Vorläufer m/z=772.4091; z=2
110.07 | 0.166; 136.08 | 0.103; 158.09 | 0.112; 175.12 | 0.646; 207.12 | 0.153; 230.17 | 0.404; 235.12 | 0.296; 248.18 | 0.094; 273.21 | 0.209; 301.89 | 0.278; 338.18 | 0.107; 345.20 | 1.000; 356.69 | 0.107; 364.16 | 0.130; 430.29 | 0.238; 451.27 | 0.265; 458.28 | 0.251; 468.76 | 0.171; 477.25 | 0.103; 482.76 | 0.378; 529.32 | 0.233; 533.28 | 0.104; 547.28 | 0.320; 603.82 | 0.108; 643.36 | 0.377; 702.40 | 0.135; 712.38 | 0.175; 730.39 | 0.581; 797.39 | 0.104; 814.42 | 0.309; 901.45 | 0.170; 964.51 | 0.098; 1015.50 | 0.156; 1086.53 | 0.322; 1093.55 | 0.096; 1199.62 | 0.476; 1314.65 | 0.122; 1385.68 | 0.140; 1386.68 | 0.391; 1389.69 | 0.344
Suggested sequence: (+229.16)-DIANSPHELYR
Match probability: 0.99
Elemental formula: C65[13C]4H107N18[15N]O21 | Theoretical neutral mass: 1542.7993 Da | Error: +2.8 ppm | Share of listed intensity explained: 80% | Bond coverage: 9 of 10 | From protein: Collagen alpha-2(VI) chain (Col6a2, Q02788) | Residues: 218-228 | Species: Mus musculus | Measured neutral mass: 1542.804 Da | Order taken from the database: P6-H7
Peak assignments:
175.12  y1 +R
338.18  y2 +Y
451.27  y3 +L
814.42  y6 +PHE
901.45  y7 +S
1015.50  y8 +N
1086.53  y9 +A
1199.62  y10 +I
345.20  b1 +(+229.16)-D
458.28  b2 +I
529.32  b3 +A
643.36  b4 +N
730.39  b5 +S
964.51  b7 +PH
482.76  b7++
1093.55  b8 +E
547.28  b8++
603.82  b9++ +L
158.09  y1-NH3
797.39  y6-NH3
712.38  b5-H2O
430.29  a2
702.40  a5
207.12  int PH-CO
235.12  int PH
364.16  int PHE
477.25  int PHEL
110.07  Imm-H
136.08  Imm-Y
230.17  intact tag

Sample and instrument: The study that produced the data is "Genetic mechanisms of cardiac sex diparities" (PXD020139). The sample derives from Mus musculus. Recorded for this sample: material: heart; mixed conditions: sexes and strains or genotypes in one TMT set; fraction: 3. Digestion enzyme: trypsin. Instrument: Q Exactive HF, HCD.